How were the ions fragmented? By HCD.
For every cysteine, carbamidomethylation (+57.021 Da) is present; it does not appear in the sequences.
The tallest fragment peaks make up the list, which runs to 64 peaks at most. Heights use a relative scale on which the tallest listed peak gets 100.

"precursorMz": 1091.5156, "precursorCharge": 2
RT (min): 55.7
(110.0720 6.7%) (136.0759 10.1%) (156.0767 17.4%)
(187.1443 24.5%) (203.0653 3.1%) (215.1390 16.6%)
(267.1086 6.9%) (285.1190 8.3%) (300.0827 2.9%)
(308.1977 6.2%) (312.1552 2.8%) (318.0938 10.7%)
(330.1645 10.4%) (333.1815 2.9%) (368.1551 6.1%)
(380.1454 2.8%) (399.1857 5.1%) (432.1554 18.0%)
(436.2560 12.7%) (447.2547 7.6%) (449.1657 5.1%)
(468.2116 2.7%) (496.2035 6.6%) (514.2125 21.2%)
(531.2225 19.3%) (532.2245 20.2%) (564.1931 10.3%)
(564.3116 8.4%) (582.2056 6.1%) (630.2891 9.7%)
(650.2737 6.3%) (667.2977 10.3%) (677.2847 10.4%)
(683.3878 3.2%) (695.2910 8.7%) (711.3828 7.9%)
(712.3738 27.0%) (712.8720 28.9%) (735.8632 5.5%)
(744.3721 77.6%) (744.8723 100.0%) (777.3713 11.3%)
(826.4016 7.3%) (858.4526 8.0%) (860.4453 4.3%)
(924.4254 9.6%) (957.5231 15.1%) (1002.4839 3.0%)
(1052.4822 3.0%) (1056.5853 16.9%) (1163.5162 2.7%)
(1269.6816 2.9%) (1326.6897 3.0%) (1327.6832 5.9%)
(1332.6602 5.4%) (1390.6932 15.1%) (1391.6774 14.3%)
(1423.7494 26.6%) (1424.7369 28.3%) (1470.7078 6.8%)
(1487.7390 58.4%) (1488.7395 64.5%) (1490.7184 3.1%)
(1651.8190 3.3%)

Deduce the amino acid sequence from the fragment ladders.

The precursor at m/z 1091.5156 with charge 2+ has a neutral mass of 2181.017 Da.

y series from the C-terminal end, starting value H2O + H+ (19.018):
y1 156.0767: +137.0589 = H
y2 285.1190: +129.0423 = E
y3 432.1554: +147.0364 = M(+15.99)
y4 531.2225: +99.0671 = V
y5 630.2891: +99.0666 = V
y6 777.3713: +147.0822 = F
y7 924.4254: +147.0541 = F
y8 1052.4822: +128.0568 = Q
y 1390.6932: +338.2110 = an unresolved gap
y 1487.7390: +97.0458 = P
Mass difference, last y ion to MH+: 694.28 = an unresolved gap

b ladder as read from the N-terminus, with a proton (1.007) as the base:
b2 215.1390: +214.1317 = perhaps L/I + T (order unknown)
b3 330.1645: +115.0255 = D
b5 532.2245: +202.0600 = perhaps A + M, or D + S (order unknown)
b6 695.2910: +163.0665 = Y
b 1002.4839: +307.1929 = an unresolved gap
b 1651.8190: +649.3351 = an unresolved gap

Across the two ladders, b 1002.4839 to the complement of y 1390.6932: 210.15 = perhaps L/I + P (order unknown)
Across the two ladders, b 1002.4839 to the complement of y 1052.4822: 128.07 = Q

Result: <gap 214.1317>D<gap 202.0600>YP<gap 210.15>QQFFVVM[+15.9949]EH, incomplete where a mass is shown.

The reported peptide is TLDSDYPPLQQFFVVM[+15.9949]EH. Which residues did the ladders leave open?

- TL: calculated 214.132, observed 214.1317
- SD: calculated 202.059, observed 202.0600
- PL: calculated 210.137, observed 210.15
Peptide mass: 2181.009 Da (calculated).

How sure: almost certain, 99%
Marked peaks: 110.0720 = H immonium, 136.0759 = Y immonium, 156.0767 = y1, 187.1443 = a2, 203.0653 = int(DS), 215.1390 = b2, 267.1086 = y2-H2O, 285.1190 = y2, 300.0827 = int(DSD-H2O), 308.1977 = int(PPL), 312.1552 = b3-H2O, 318.0938 = int(DSD), 330.1645 = b3, 368.1551 = y3-CH4SO, 399.1857 = b4-H2O, 432.1554 = y3, 436.2560 = int(PPLQ), 514.2125 = b5-H2O, 531.2225 = y4, 532.2245 = b5, 564.3116 = int(PPLQQ), 630.2891 = y5, 667.2977 = a6, 677.2847 = b6-H2O, 695.2910 = b6, 711.3828 = int(PPLQQF), 712.3738 = y12-CH4SO²⁺, 712.8720 = y12-CH4SO²⁺ isotope, 735.8632 = y12-NH3²⁺, 744.3721 = y12²⁺, 744.8723 = y12²⁺ isotope, 777.3713 = y6, 924.4254 = y7, 1002.4839 = b9, 1052.4822 = y8, 1163.5162 = y9-NH3, 1326.6897 = y11-CH4SO, 1390.6932 = y11, 1470.7078 = y12-NH3, 1487.7390 = y12, 1488.7395 = y12 isotope, 1651.8190 = b14